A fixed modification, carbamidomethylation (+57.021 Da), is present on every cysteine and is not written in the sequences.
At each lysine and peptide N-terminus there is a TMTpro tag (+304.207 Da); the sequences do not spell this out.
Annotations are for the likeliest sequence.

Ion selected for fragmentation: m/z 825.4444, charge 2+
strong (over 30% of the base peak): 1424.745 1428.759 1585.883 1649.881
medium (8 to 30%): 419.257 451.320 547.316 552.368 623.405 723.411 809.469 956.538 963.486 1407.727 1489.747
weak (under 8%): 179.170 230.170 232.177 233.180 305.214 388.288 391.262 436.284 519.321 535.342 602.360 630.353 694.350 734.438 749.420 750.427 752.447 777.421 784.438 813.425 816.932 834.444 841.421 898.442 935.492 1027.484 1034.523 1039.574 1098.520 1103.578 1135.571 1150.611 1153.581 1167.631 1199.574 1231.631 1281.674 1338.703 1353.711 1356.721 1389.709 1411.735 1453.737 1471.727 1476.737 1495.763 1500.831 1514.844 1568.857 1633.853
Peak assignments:
451.320 → y1+ +K
552.368 → y2+ +T
623.405 → y3+ +A
752.447 → y4+ +E
809.469 → y5+ +G
956.538 → y6+ +F
1103.578 → y7+ +M[Oxidation]
1231.631 → y8+ +Q
419.257 → b1+ +N
547.316 → b2+ +Q
694.350 → b3+ +M[Oxidation]
841.421 → b4+ +F
898.442 → b5+ +G
1027.484 → b6+ +E
1098.520 → b7+ +A
1199.574 → b8+ +T
535.342 → y2-NH3+
734.438 → y4-H2O+
1039.574 → y7-CH4SO+
1167.631 → y8-CH4SO+
630.353 → b3-CH4SO+
777.421 → b4-CH4SO+
834.444 → b5-CH4SO+
963.486 → b6-CH4SO+
1034.523 → b7-CH4SO+
1135.571 → b8-CH4SO+
391.262 → a1+
519.321 → a2+
813.425 → a4+
816.932 → p-NH3++
1649.881 → p+
305.214 → intact tag
Best hit: NQM[Oxidation]FGEATK
How sure: confident, 99%
Other candidates: none
Mods: oxidation on M3 | Formula: C59[13C]14H118N14[15N]4O22S | Error: +0.2 ppm | Protein match: Cathepsin D (CTSD, A0A9F2WB21) | Protein positions: 162-170

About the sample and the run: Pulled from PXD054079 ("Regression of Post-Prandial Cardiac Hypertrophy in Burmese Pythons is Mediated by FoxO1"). Biological source: Python bivittatus. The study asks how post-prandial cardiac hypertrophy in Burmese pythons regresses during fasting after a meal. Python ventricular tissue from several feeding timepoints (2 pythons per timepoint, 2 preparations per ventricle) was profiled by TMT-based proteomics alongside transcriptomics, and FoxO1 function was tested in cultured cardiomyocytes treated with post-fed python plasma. Recorded for this sample: material: heart ventricle tissue; mixed: pooled feeding timepoints (TMT multiplex). Cleaved with trypsin. The mass spectrometer used for acquisition was Q Exactive HF-X. Fragments with a clear isotope pattern were recalculated as singly charged ions.